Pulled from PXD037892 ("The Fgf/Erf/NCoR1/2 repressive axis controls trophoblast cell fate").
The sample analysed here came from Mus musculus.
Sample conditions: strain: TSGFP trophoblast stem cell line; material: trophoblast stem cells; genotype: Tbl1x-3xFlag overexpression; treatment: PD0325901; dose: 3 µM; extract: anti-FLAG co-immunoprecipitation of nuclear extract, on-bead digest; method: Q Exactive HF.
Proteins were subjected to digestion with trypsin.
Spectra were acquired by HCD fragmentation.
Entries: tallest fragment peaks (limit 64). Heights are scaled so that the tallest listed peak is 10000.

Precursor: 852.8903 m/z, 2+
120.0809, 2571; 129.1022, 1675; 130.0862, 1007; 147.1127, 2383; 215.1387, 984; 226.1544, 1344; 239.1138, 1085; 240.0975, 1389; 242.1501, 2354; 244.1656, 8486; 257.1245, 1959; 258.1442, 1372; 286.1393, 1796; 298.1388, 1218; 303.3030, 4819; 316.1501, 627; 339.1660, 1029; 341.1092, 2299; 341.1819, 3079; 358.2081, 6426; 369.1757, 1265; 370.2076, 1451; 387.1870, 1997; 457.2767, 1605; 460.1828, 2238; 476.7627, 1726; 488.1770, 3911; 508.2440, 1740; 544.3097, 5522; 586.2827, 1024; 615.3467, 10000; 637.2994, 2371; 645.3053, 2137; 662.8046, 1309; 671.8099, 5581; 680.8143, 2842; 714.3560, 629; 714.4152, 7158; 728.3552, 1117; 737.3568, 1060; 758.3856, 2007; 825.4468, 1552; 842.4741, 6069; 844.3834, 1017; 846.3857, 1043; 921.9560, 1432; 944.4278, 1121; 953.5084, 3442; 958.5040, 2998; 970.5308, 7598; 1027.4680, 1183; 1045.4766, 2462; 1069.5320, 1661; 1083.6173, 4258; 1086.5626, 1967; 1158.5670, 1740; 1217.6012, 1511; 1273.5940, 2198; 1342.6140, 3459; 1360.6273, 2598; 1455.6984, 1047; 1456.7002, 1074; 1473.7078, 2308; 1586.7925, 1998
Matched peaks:
147.1127 → y1
508.2440 → y4
645.3053 → y5
758.3856 → y6
958.5040 → y8
1086.5626 → y9
1217.6012 → y10
341.1092 → b3
488.1770 → b4
129.1022 → y1-H2O
130.0862 → y1-NH3
258.1442 → y2-H2O
1069.5320 → y9-NH3
460.1828 → a4
844.3834 → prec-NH3²⁺
120.0809 → imm. F
Top candidate: (pyro)-QNDFMQSILHTMEK
Confidence in the match: firm
Other contenders: nothing close
Modified residues: cyclisation to pyroglutamate on the N-terminus | Formula: C73H113N19O24S2 | Error: +0.8 ppm | Backbone bonds with an ion: 8 of 13 | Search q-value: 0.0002